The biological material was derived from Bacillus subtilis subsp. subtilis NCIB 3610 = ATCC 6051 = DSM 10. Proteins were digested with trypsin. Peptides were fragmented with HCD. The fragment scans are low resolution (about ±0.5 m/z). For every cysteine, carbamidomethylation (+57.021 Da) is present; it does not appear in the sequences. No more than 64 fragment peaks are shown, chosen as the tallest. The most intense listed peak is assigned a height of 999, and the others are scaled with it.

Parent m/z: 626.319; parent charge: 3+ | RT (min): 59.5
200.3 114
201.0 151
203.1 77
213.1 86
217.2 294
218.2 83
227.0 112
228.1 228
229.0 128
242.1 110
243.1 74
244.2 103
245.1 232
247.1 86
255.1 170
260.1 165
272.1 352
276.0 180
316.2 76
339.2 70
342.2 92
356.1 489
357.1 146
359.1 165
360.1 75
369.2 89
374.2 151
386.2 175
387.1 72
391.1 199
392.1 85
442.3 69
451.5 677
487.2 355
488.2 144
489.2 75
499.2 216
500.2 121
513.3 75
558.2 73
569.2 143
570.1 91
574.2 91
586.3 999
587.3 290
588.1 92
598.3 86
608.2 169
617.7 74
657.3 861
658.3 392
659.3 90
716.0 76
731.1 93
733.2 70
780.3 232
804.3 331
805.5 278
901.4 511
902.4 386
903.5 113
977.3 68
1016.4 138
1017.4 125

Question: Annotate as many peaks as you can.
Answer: 586.3 (y5 or b5), 657.3 (y6), 451.5 (y8++), 901.4 (y8), 356.1 (b3), 658.3 (y6 iso1), 487.2 (b4), 272.1 (y2), 804.3 (y7), 228.1 (b2), 499.2 (y4), 386.2 (y3), 255.1 (y2-NH3), 357.1 (b3 iso1), 488.2 (b4 iso1), 569.2 (b5-NH3 or y5-NH3), 1016.4 (y9), 558.2 (a5), 733.2 (b6), 339.2 (b3-NH3), 442.3 (y8-H2O++)

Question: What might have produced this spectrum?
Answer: NIQMVFQDPFASLNPR, probability 0.99

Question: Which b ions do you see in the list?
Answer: b2, b3, b4 and b6.

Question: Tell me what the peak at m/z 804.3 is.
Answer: The signal at m/z 804.3 corresponds to y7, namely the last 7 residues (FASLNPR), charge 1+.

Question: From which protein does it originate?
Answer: Oligopeptide transport ATP-binding protein AppF (appF, P42065), residues 99 to 114.

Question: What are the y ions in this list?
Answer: y2, y3, y4, y6, y7, y8 and y9.